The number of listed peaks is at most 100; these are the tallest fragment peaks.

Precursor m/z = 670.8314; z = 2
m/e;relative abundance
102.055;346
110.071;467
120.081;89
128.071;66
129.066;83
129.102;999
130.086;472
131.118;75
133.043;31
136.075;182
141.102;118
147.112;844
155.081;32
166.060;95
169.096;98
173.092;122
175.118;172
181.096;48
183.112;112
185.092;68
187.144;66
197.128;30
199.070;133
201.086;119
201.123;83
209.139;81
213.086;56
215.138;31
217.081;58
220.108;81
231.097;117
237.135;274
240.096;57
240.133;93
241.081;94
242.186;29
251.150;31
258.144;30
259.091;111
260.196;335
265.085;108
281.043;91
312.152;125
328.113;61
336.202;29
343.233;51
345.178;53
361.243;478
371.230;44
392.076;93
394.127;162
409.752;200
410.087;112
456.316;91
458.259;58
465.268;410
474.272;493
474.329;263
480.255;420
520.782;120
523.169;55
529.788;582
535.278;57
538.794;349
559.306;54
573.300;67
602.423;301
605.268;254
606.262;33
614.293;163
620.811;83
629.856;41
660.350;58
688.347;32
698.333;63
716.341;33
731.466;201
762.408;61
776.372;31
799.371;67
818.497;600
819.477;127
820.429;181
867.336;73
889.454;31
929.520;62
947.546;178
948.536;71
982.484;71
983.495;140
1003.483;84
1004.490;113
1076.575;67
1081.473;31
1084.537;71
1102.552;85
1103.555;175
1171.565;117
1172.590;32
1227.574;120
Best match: LC[Trioxidation]EESEKLTLK
Confidence: good, 90%
Modifications: trioxidation on C2
Error: -4.4 ppm
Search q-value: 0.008
From protein: Uncharacterized protein (110675609, A0A6I8U0E2)
Position in protein: 163-173
Neutral mass: 1339.648 Da
Residues the ladder does not order: none
Marked peaks: [(129.102, "y1-H2O+"), (147.112, "y1+"), (818.497, "y7+"), (529.788, "y9-H2O++"), (474.272, "y8++"), (361.243, "y3+"), (130.086, "y1-NH3+"), (465.268, "y8-H2O++"), (538.794, "y9++"), (102.055, "Imm-E"), (260.196, "y2+"), (602.423, "y5+"), (474.329, "y4+"), (731.466, "y6+"), (409.752, "y7++"), (947.546, "y8+"), (614.293, "y10++"), (394.127, "b3+"), (199.070, "internal ES-H2O"), (1227.574, "y10+"), (231.097, "internal EE-CO"), (410.087, "internal C[Trioxidation]EE"), (259.091, "internal EE"), (265.085, "b2+"), (241.081, "internal EE-H2O"), (392.076, "internal C[Trioxidation]EE-H2O"), (240.133, "internal EK-H2O"), (281.043, "internal C[Trioxidation]E"), (456.316, "y4-H2O+"), (867.336, "b7+"), (1076.575, "y9+"), (187.144, "internal LT-CO"), (929.520, "y8-H2O+"), (458.259, "internal SEKL"), (217.081, "internal ES"), (523.169, "b4+"), (345.178, "internal SEK"), (343.233, "y3-H2O+"), (371.230, "internal EKL"), (215.138, "internal LT"), (1081.473, "b9+"), (258.144, "internal EK"), (197.128, "internal LT-H2O"), (242.186, "y2-H2O+")]

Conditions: Species listed for the study: Aedes aegypti and Dengue virus. The enzyme used for digestion was trypsin.